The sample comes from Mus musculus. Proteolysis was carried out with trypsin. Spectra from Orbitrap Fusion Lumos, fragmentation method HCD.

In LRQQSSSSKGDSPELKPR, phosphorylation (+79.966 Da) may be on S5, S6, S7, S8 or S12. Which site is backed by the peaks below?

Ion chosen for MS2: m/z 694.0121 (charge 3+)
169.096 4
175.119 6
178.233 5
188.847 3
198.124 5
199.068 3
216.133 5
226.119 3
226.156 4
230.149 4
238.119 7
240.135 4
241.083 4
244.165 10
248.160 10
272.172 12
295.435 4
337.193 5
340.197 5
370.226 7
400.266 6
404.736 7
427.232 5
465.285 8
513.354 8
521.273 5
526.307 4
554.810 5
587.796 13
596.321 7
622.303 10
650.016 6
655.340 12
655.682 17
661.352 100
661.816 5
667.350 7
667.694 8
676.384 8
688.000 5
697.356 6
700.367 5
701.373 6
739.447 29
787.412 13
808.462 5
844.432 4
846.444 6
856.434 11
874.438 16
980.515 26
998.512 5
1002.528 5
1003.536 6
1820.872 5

Fits S12, not S8: b11++ at 587.796, b8 at 874.438 and b9 at 1002.528. What is seen for b11++ at 587.796, b7 at 787.412 and b8 at 874.438 fits S12 and does not fit S7. The fragment evidence, b11++ at 587.796, b7 at 787.412 and b8 at 874.438, agrees with S12 but not with S6. Site: S12. Peptide: LRQQSSSSKGDS[Phospho]PELKPR.

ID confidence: secure
Peak identities: 175.119 y1 | 198.124 internal SK-H2O | 216.133 internal SK | 226.156 internal KP | 272.172 y2 | 370.226 y6++ | 400.266 y3 | 404.736 y7-H3PO4++ | 513.354 y4 | 521.273 b10-H2O++ | 526.307 b4 | 554.810 y10-H3PO4++ | 587.796 b11++ | 596.321 b5-NH3 | 622.303 b12-H3PO4++ | 661.352 prec-H3PO4+++ | 688.000 prec-H2O+++ | 700.367 b6 | 739.447 y6 | 787.412 b7 | 808.462 y7-H3PO4 | 846.444 a8 | 856.434 b8-H2O | 874.438 b8 | 980.515 y9-H3PO4 | 1002.528 b9 | 1003.536 b9 isotope